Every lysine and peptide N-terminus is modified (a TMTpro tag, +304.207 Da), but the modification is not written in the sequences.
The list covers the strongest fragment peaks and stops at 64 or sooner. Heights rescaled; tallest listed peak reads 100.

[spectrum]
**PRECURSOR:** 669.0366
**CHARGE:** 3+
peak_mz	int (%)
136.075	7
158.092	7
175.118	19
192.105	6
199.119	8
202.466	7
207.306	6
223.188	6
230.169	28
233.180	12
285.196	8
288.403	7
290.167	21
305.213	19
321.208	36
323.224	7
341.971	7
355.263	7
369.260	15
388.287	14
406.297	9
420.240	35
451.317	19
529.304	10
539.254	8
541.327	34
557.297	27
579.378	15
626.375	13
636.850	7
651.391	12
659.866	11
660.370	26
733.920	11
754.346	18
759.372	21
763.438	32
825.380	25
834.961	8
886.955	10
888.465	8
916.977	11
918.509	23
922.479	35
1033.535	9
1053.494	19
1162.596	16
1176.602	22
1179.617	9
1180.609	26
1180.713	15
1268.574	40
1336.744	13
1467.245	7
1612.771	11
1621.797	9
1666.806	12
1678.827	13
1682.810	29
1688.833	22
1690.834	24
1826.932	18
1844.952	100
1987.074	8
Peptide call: KSQEVATNSNYR (prob. 99%)
Calculated monoisotopic mass: 2004.0885 Da
Intensity explained: 23%
Cleavages seen: 7 of 11
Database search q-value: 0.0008
From protein: Nebulin (Neb, A0A571BF58)
Residues: 1634-1645
Precursor neutral mass: 2004.088 Da
Stretches of unproven order: S2-Q3, T7-N8, S9-Y11
Identified fragments: 136.08 (immonium Y), 158.09 (y1-17), 175.12 (y1), 305.21 (cleaved tag), 369.26 (b1^2), 539.25 (y4), 541.33 (b4^2), 626.38 (b6^2), 733.92 (b8^2), 754.35 (y6), 825.38 (y7), 1053.49 (y9), 1180.71 (b5), 1268.57 (y11)

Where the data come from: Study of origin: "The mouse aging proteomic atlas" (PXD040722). Material from Mus musculus was analysed. Sample conditions: strain: C57BL/6J; genotype: wild type; mixed in run: ages 6, 15, 24 and 30 months. Proteins were subjected to digestion with trypsin. Data were collected on Orbitrap Fusion Lumos.